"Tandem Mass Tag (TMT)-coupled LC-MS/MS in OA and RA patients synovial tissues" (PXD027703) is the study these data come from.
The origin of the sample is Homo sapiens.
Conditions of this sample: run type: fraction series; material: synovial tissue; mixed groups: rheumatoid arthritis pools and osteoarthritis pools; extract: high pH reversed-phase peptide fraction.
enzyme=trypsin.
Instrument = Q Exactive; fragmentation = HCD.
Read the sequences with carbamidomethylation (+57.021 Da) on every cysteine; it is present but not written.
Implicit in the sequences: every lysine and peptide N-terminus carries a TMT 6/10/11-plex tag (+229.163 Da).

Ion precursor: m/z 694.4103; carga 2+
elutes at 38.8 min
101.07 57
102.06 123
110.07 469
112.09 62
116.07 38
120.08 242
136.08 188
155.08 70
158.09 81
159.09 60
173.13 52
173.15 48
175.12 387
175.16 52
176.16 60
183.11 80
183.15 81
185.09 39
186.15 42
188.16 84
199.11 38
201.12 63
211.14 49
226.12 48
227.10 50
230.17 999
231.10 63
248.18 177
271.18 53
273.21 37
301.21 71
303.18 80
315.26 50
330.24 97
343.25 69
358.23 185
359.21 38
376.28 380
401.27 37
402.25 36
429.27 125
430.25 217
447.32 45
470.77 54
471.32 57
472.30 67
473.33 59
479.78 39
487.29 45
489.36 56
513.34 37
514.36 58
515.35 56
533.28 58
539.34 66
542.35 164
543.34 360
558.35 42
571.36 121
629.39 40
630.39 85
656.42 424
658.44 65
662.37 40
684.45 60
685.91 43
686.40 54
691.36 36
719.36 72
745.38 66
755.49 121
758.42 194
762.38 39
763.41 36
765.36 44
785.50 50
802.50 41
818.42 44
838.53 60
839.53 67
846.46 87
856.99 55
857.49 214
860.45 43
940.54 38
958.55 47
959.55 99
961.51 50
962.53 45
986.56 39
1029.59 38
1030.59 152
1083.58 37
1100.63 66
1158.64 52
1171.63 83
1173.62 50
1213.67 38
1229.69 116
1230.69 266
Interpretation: QALSEVTAALR 0.99
Calculated monoisotopic mass: 1386.8034 Da
Matched intensity: 35%
Cleavages seen: 10 of 10
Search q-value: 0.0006
Organism: Homo sapiens
Explained peaks: y1 (175.12), y6 (630.39), y8 (846.46), y9 (959.55), y10 (1030.59), b1 (358.23), b2 (429.27), b3 (542.35), b4 (629.39), b5 (758.42), b6 (857.49), b7 (958.55), b8 (1029.59), b9 (1100.63), y1-NH3 (158.09), y2-NH3 (271.18), b7-H2O (940.54), b9-NH3 (1083.58), a1 (330.24), a2 (401.27), a3 (514.36), Imm-Q (101.07), Imm-E (102.06), Imm-R-NH3 (112.09), tag ion (230.17)